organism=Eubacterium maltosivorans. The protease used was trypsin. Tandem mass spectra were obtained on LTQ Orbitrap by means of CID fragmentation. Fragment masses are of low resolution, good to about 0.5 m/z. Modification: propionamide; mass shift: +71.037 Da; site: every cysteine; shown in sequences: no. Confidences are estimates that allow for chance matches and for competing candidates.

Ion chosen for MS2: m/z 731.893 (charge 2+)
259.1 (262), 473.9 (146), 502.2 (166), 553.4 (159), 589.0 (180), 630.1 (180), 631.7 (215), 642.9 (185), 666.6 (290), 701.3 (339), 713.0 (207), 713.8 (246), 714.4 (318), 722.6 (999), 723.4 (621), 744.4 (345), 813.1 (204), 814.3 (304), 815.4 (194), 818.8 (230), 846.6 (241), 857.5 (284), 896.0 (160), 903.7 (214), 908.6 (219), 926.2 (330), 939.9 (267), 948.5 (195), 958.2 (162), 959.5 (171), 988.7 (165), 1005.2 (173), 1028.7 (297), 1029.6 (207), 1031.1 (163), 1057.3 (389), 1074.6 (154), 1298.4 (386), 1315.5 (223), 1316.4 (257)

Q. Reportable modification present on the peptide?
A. The answer is no.

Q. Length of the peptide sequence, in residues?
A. Peptide length = 13 residues.

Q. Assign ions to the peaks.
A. 502.2 [y4], 744.4 [y6], 857.5 [y7], 1028.7 [y9], 630.1 [y11++], 1315.5 [y12], 1074.6 [b10], 1316.4 [b12], 259.1 [y2-NH3], 701.3 [b7-H2O], 814.3 [b8-H2O], 722.6 [precursor-H2O++], 1029.6 [y9 isotope]

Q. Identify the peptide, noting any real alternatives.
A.
1. FGETGNLLEIIEK [99%]

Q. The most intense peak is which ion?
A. At m/z 722.6 the ion is precursor-H2O++, which denotes the whole peptide after loss of water.